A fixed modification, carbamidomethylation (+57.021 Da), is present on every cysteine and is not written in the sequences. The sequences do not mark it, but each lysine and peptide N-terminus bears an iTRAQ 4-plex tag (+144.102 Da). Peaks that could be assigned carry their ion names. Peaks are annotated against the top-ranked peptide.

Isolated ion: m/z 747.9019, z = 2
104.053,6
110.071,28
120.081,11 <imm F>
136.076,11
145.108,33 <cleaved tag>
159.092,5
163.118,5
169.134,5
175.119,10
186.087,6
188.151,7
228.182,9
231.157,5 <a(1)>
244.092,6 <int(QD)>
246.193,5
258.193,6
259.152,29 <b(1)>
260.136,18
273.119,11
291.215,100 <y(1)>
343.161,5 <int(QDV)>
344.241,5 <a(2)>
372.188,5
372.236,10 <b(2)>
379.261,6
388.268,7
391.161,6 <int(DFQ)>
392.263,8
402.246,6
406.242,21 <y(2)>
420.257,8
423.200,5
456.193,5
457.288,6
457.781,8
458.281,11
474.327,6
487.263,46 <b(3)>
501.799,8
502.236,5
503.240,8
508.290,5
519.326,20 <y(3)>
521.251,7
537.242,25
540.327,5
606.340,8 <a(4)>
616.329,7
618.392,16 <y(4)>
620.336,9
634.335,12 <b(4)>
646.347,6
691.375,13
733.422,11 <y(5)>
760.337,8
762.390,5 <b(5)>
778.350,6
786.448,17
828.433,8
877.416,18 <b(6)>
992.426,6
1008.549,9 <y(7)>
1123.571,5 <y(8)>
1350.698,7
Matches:
#1 NLDFQDVLDK (firm)
Mods: only the fixed ones
Precursor error: -5.1 ppm
Share of listed intensity explained: 51%
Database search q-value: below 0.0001

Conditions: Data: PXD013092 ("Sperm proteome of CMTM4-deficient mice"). Source organism: Mus musculus. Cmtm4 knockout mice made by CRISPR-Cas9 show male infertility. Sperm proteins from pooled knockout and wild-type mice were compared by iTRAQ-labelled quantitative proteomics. Conditions of this sample: material: sperm; itraq mix: Cmtm4 knockout and wild type. The protease used was trypsin. MS used: Q Exactive.